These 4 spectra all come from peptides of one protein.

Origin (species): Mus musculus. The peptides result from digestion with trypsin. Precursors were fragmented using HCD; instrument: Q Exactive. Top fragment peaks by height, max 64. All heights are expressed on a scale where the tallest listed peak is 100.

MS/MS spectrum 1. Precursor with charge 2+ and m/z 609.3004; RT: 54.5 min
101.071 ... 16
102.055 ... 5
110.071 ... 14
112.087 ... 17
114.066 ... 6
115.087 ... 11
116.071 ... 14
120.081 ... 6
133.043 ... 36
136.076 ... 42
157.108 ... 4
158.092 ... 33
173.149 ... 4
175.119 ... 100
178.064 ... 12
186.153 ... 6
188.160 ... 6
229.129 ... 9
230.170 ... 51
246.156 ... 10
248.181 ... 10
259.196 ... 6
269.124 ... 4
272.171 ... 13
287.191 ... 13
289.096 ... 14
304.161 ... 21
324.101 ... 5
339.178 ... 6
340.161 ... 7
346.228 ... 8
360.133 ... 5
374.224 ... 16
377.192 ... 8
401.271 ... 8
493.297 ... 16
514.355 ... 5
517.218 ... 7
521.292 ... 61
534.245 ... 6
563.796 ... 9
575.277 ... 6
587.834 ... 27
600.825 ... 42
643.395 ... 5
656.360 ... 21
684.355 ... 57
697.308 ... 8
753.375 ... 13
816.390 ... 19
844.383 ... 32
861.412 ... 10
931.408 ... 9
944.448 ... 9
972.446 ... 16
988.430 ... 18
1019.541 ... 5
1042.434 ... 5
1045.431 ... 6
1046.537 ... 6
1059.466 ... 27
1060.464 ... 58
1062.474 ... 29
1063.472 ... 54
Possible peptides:
1. (+229.16)-GSFYC(+57.02)QAR, probability 99%
Ion assignments: [(175.12, "y1"), (246.16, "y2"), (534.25, "y4"), (697.31, "y5"), (931.41, "y7"), (287.19, "b1"), (374.22, "b2"), (521.29, "b3"), (684.36, "b4"), (844.38, "b5"), (972.45, "b6"), (157.11, "y1-H2O"), (158.09, "y1-NH3"), (229.13, "y2-NH3"), (517.22, "y4-NH3"), (259.20, "a1"), (346.23, "a2"), (493.30, "a3"), (656.36, "a4"), (816.39, "a5"), (944.45, "a6"), (289.10, "internal C(+57.02)Q"), (324.10, "internal YC(+57.02)"), (360.13, "internal C(+57.02)QA"), (101.07, "immonium Q"), (112.09, "immonium R-NH3"), (120.08, "immonium F"), (133.04, "immonium C(cam)"), (136.08, "immonium Y"), (230.17, "tag ion")]

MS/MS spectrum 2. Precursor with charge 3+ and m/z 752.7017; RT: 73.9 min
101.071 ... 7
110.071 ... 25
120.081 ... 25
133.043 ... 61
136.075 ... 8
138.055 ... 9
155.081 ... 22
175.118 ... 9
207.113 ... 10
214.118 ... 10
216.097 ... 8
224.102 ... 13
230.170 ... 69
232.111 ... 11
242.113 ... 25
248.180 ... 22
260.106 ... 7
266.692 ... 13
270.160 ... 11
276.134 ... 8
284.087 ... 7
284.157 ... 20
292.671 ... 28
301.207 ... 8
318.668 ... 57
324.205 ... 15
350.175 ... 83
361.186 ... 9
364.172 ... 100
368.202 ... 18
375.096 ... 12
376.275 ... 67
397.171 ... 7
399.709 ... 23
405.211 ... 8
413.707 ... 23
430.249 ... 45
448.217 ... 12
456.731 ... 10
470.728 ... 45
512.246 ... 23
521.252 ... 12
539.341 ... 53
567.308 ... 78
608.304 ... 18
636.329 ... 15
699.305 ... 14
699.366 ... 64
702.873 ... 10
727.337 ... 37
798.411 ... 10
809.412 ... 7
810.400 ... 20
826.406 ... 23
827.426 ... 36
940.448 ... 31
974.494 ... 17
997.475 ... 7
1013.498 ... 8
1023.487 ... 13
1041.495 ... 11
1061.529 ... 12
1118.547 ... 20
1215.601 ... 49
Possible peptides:
1. (+229.16)-AEHC(+57.02)VNTPGSFQC(+57.02)YK(+229.16), probability 99%
Ion assignments: [(376.28, "y1"), (539.34, "y2"), (699.37, "y3"), (827.43, "y4"), (974.49, "y5"), (1061.53, "y6"), (1118.55, "y7"), (1215.60, "y8"), (608.30, "y8 2+"), (301.21, "b1"), (430.25, "b2"), (567.31, "b3"), (284.16, "b3 2+"), (727.34, "b4"), (364.17, "b4 2+"), (826.41, "b5"), (413.71, "b5 2+"), (940.45, "b6"), (470.73, "b6 2+"), (1041.50, "b7"), (521.25, "b7 2+"), (809.41, "y4-H2O"), (810.40, "y4-NH3"), (1023.49, "b7-H2O"), (512.25, "b7-H2O 2+"), (798.41, "a5"), (1013.50, "a7"), (155.08, "internal PG"), (214.12, "internal VN"), (216.10, "internal NT"), (224.10, "internal PGS-H2O"), (232.11, "internal C(+57.02)V-CO"), (242.11, "internal PGS"), (260.11, "internal C(+57.02)V"), (276.13, "internal FQ"), (101.07, "immonium Q"), (110.07, "immonium H"), (120.08, "immonium F"), (133.04, "immonium C(cam)"), (136.08, "immonium Y"), (230.17, "tag ion")]

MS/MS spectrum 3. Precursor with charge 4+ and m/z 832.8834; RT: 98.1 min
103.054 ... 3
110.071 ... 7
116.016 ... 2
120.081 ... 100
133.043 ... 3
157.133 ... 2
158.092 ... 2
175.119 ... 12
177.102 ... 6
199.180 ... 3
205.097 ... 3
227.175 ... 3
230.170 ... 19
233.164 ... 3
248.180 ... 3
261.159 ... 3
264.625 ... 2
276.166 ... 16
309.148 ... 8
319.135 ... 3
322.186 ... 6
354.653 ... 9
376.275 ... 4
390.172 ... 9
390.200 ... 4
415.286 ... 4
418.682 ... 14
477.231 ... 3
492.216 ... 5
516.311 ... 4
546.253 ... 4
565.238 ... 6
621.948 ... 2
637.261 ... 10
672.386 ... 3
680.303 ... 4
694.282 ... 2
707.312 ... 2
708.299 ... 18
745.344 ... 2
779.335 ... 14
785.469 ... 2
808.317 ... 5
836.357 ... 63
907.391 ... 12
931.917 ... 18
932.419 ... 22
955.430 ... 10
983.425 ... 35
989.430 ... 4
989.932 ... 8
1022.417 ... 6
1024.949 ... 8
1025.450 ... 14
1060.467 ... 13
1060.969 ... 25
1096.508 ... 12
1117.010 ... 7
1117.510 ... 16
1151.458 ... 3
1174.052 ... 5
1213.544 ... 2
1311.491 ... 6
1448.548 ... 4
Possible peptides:
1. (+229.16)-C(+57.02)SC(+57.02)AAGFLLAADGK(+229.16)HC(+57.02)EDVNEC(+57.02)ETR, probability 99%
Ion assignments: [(175.12, "y1"), (276.17, "y2"), (565.24, "y4"), (694.28, "y5"), (808.32, "y6"), (907.39, "y7"), (1022.42, "y8"), (1151.46, "y9"), (1311.49, "y10"), (1448.55, "y11"), (931.92, "y13 2+"), (989.43, "y14 2+"), (1024.95, "y15 2+"), (1060.47, "y16 2+"), (707.31, "y16 3+"), (1117.01, "y17 2+"), (390.20, "b1"), (477.23, "b2"), (637.26, "b3"), (708.30, "b4"), (779.34, "b5"), (836.36, "b6"), (983.43, "b7"), (1096.51, "b8"), (158.09, "y1-NH3"), (680.30, "a4"), (955.43, "a7"), (177.10, "internal GF-CO"), (199.18, "internal LL-CO"), (205.10, "internal GF"), (227.18, "internal LL"), (233.16, "internal FL-CO"), (261.16, "internal FL"), (415.29, "internal GK(+229.16)"), (110.07, "immonium H"), (120.08, "immonium F"), (133.04, "immonium C(cam)"), (230.17, "tag ion"), (932.42, "y13 2+ M+1"), (989.93, "y14 2+ M+1"), (1025.45, "y15 2+ M+1"), (1060.97, "y16 2+ M+1"), (1117.51, "y17 2+ M+1")]

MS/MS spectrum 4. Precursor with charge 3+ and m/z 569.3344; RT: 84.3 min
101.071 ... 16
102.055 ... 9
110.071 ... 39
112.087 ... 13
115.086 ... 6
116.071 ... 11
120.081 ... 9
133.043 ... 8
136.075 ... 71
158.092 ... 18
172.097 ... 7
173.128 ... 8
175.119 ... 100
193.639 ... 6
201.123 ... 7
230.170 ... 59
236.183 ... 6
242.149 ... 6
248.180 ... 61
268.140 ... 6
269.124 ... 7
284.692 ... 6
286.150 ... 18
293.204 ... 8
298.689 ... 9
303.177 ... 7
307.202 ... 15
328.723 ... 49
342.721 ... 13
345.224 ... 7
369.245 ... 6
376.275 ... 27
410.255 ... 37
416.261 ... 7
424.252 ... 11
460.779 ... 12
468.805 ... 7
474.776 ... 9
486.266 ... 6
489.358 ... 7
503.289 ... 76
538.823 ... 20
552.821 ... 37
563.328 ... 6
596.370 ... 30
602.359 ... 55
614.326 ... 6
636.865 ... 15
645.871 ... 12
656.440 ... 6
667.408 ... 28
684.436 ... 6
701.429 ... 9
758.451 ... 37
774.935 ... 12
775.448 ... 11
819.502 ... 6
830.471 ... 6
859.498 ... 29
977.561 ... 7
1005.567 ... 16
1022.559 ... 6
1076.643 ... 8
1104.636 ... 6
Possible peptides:
1. (+229.16)-RLNAYTGVVSLQR, probability 99%
Ion assignments: [(175.12, "y1"), (303.18, "y2"), (416.26, "y3"), (503.29, "y4"), (602.36, "y5"), (701.43, "y6"), (758.45, "y7"), (859.50, "y8"), (1022.56, "y9"), (193.64, "b1 2+"), (307.20, "b3 2+"), (684.44, "b4"), (342.72, "b4 2+"), (424.25, "b5 2+"), (474.78, "b6 2+"), (1005.57, "b7"), (1104.64, "b8"), (552.82, "b8 2+"), (645.87, "b10 2+"), (158.09, "y1-NH3"), (286.15, "y2-NH3"), (486.27, "y4-NH3"), (596.37, "b3-NH3"), (298.69, "b3-NH3 2+"), (667.41, "b4-NH3"), (830.47, "b5-NH3"), (636.87, "b10-H2O 2+"), (656.44, "a4"), (1076.64, "a8"), (563.33, "precursor-H2O 3+"), (173.13, "internal SL-CO"), (201.12, "internal SL"), (242.15, "internal LQ"), (101.07, "immonium Q"), (112.09, "immonium R-NH3"), (136.08, "immonium Y"), (230.17, "tag ion")]

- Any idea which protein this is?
  Fibulin-2 (Fbln2, P37889).

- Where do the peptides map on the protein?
  AEHCVNTPGSFQCYK (770-784), GSFYCQAR (823-830), CSCAAGFLLAADGKHCEDVNECETR (963-987), RLNAYTGVVSLQR (1171-1183).

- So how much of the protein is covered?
  Of 1221 residues, they cover 61 (5%).